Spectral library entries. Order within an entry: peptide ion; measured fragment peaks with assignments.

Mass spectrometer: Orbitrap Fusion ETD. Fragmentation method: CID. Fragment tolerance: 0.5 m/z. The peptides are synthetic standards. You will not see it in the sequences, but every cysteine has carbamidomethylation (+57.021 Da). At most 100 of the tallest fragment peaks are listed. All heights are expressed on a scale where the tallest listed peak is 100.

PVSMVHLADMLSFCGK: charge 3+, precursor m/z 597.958
326.2 ... 11 b6++;
364.2 ... 9 y3;
382.8 ... 11 b7++;
418.4 ... 7 b8++;
426.3 ... 8;
454.3 ... 15;
467.3 ... 7;
472.3 ... 8;
475.7 ... 17 b9++;
482.4 ... 6;
483.6 ... 16;
484.3 ... 14;
485.3 ... 8;
497.4 ... 6;
498.2 ... 6;
506.3 ... 18;
511.3 ... 11 y4;
522.4 ... 6;
523.5 ... 6;
524.5 ... 8;
525.4 ... 19;
527.4 ... 11;
530.5 ... 8;
533.2 ... 7;
534.2 ... 6;
536.2 ... 8;
539.4 ... 7;
540.1 ... 6;
541.1 ... 19;
542.0 ... 9;
543.2 ... 7;
545.5 ... 15;
551.9 ... 8;
553.4 ... 8;
554.4 ... 9;
560.5 ... 8;
561.5 ... 7;
562.5 ... 13;
565.5 ... 7;
566.4 ... 6;
568.2 ... 11;
569.5 ... 18;
570.4 ... 12;
571.6 ... 9;
572.5 ... 12;
573.6 ... 6;
574.5 ... 8;
575.5 ... 15;
576.4 ... 12;
577.2 ... 11;
578.0 ... 7;
578.6 ... 17;
579.4 ... 47;
580.3 ... 36;
581.4 ... 19;
582.4 ... 21;
583.5 ... 33;
584.5 ... 12;
585.5 ... 8;
586.5 ... 23;
587.4 ... 9;
588.6 ... 39;
589.5 ... 25;
591.6 ... 14;
639.5 ... 8;
640.4 ... 6;
653.5 ... 7;
671.5 ... 32;
676.4 ... 8;
682.2 ... 7;
683.1 ... 7;
709.4 ... 6;
711.3 ... 15 y6;
712.3 ... 8 y6 iso1;
724.5 ... 8;
729.6 ... 12;
730.3 ... 7;
742.5 ... 39;
753.5 ... 6;
754.5 ... 9;
768.4 ... 10;
773.7 ... 6;
778.6 ... 6;
781.6 ... 7;
782.6 ... 10;
789.5 ... 8;
790.7 ... 13;
791.6 ... 8;
798.5 ... 100 y14++;
799.4 ... 15;
803.6 ... 8;
823.6 ... 9 b15++;
842.4 ... 7 y7;
848.1 ... 16 y15++;
898.5 ... 12;
957.4 ... 12 y8;
1011.8 ... 7;
1028.4 ... 11 y9;
1049.6 ... 7;
1081.5 ... 7 b10
Probability correct: 99%

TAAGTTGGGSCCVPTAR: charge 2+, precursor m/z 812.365
384.3 ... 4;
426.2 ... 4 y4-H2O;
427.2 ... 2;
444.2 ... 100 y4;
445.2 ... 16 y4 iso1;
449.2 ... 3;
467.3 ... 7;
485.3 ... 6 b6-H2O;
503.2 ... 2 b6;
506.2 ... 2;
524.3 ... 5;
528.3 ... 2;
542.3 ... 6 b7-H2O;
543.3 ... 10 y5;
544.5 ... 2 y5 iso1;
581.3 ... 2;
599.4 ... 6;
611.9 ... 4;
638.3 ... 2;
656.3 ... 5 b9-H2O;
662.4 ... 5;
666.3 ... 3;
674.3 ... 2 b9;
681.4 ... 14;
682.5 ... 2;
689.4 ... 3;
691.0 ... 15 y14++;
703.4 ... 10 y6;
704.4 ... 4 y6 iso1;
705.5 ... 3;
707.4 ... 36;
708.3 ... 4;
712.4 ... 3;
717.5 ... 12 y15-H2O++;
725.4 ... 3;
726.5 ... 42 y15++;
727.5 ... 3;
737.3 ... 4;
740.4 ... 2;
743.3 ... 5 b10-H2O;
748.4 ... 6;
750.3 ... 2;
755.1 ... 2;
758.5 ... 4;
761.4 ... 5 b10;
762.4 ... 2 b10 iso1;
768.3 ... 5;
771.6 ... 3;
772.3 ... 3;
776.0 ... 3;
777.0 ... 3;
779.6 ... 3;
780.4 ... 6;
781.3 ... 3;
782.1 ... 3;
783.7 ... 5;
784.4 ... 2;
785.5 ... 6;
789.6 ... 3;
790.5 ... 4;
794.5 ... 64;
795.6 ... 6;
800.1 ... 2;
803.4 ... 55 prec-H2O++;
804.3 ... 3;
863.4 ... 13 y7;
864.4 ... 4 y7 iso1;
903.3 ... 4 b11-H2O;
937.4 ... 2;
950.4 ... 11 y8;
951.5 ... 4 y8 iso1;
963.6 ... 2;
990.4 ... 2 y9-NH3;
1007.4 ... 16 y9;
1008.4 ... 7 y9 iso1;
1045.1 ... 2;
1063.4 ... 4 b12-H2O;
1064.4 ... 21 y10;
1065.5 ... 8 y10 iso1;
1071.5 ... 3;
1081.4 ... 3 b12;
1089.4 ... 3;
1118.4 ... 3;
1121.5 ... 37 y11;
1122.4 ... 15 y11 iso1;
1144.4 ... 11;
1145.5 ... 5;
1162.5 ... 43 b13-H2O;
1163.4 ... 14 b13-H2O iso1;
1180.4 ... 45 b13;
1181.5 ... 14 b13 iso1;
1182.4 ... 3;
1222.5 ... 19 y12;
1223.5 ... 8 y12 iso1;
1323.6 ... 3 y13;
1378.5 ... 3 b15;
1380.6 ... 2 y14;
1431.7 ... 2 b16-H2O;
1449.6 ... 5 b16;
1450.6 ... 3 b16 iso1
Probability correct: 99%

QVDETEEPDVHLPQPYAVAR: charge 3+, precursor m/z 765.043
245.1 ... 3;
326.2 ... 3;
346.2 ... 3;
350.2 ... 6;
360.1 ... 3;
451.4 ... 6;
454.2 ... 4;
455.1 ... 3;
507.8 ... 3;
538.2 ... 6;
556.2 ... 10 b5-NH3;
562.4 ... 4;
576.5 ... 9 y10++;
604.3 ... 3;
617.3 ... 2;
626.1 ... 59 y11++;
627.1 ... 7;
631.4 ... 26 b11-H2O++;
632.3 ... 5;
640.5 ... 4;
643.7 ... 3;
647.4 ... 3;
658.5 ... 3;
665.5 ... 3;
666.5 ... 4;
667.3 ... 11;
668.3 ... 3;
673.4 ... 3;
674.3 ... 4;
676.4 ... 14 y6;
677.4 ... 5 y6 iso1;
678.2 ... 3;
679.0 ... 4;
680.0 ... 3;
683.6 ... 6;
684.4 ... 3;
685.3 ... 5;
686.4 ... 3;
688.0 ... 55 b12-H2O++;
689.1 ... 10;
690.2 ... 4;
691.5 ... 3;
692.5 ... 3;
696.7 ... 6;
697.5 ... 7;
698.6 ... 3;
702.4 ... 3 b6;
703.4 ... 4;
717.2 ... 3;
722.6 ... 3;
729.1 ... 4;
732.1 ... 100 y13++;
732.9 ... 20;
734.1 ... 6;
737.1 ... 6;
737.9 ... 3;
740.3 ... 3;
741.4 ... 3;
743.9 ... 8;
747.2 ... 13;
748.2 ... 8;
750.6 ... 3;
753.3 ... 20;
754.1 ... 10;
756.1 ... 13;
756.9 ... 6;
759.1 ... 10 prec-H2O+++;
787.6 ... 25 y14-H2O++ or y7-NH3;
788.5 ... 5;
796.6 ... 35 y14++;
797.4 ... 8;
800.5 ... 7;
813.4 ... 5;
814.3 ... 9 b7-NH3;
815.4 ... 2 b7-NH3 iso1;
831.4 ... 6 b7;
834.4 ... 3;
852.0 ... 8;
853.1 ... 4;
861.1 ... 38 y15++;
862.0 ... 7;
901.5 ... 56 y8;
902.4 ... 31 y8 iso1;
903.5 ... 8;
911.7 ... 46 y16++;
912.6 ... 13;
967.7 ... 3;
976.2 ... 10 y17++;
977.1 ... 4;
1014.5 ... 8 y9;
1015.6 ... 5 y9 iso1;
1025.4 ... 23 b9-H2O;
1026.4 ... 14 b9-H2O iso1;
1027.4 ... 4;
1033.8 ... 48 y18++;
1034.5 ... 19;
1035.4 ... 2;
1043.4 ... 6 b9;
1125.4 ... 4;
1375.7 ... 3
Probability correct: 99%